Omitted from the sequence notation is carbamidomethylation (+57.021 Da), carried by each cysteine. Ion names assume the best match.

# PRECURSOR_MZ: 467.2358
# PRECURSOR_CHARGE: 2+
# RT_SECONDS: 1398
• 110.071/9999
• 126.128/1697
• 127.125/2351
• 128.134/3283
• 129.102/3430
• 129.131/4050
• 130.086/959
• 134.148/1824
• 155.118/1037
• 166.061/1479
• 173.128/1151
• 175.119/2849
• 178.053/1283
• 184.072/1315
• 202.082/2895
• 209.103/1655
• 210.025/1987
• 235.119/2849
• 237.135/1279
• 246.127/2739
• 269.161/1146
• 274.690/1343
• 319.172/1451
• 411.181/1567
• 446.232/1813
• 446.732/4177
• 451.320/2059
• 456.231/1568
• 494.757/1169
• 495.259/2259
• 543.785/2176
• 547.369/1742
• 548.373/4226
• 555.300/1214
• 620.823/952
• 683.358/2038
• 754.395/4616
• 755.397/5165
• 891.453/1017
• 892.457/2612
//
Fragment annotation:
ion	m/z
b3 +CIH	411.181
y1-H2O	129.102
y1-NH3	130.086
a2	246.127
imm. H	110.071
Ranking:
1. CIHVYNK [35%]
2. none of these [65%]
Precursor neutral mass: 932.457 Da
Likely interfering peptide: GGSLPPHAQVHGSR, 3+, precursor 467.25. Ions: y1 175.119, b3 202.082, y3 319.172, y4 456.231, y5 555.300, y6 683.358, y7 754.395, y8 891.453

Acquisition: Species in the dataset: Acyrthosiphon pisum and Mus musculus. Sample details: material: tissue membrane protein fraction (pooled TMT mix of six tissues); tmt channels: kidney, heart, brain, liver, brown adipose tissue, white adipose tissue (2 replicates each), tissue mixture; extract: SDC-ACE enriched de-palmitoylated peptides; method: TMTpro labelling, high pH RP fractionation, Orbitrap Exploris 480, HCD; fraction: high pH fraction 03. Cleavage enzyme: trypsin. Dissociation method: HCD.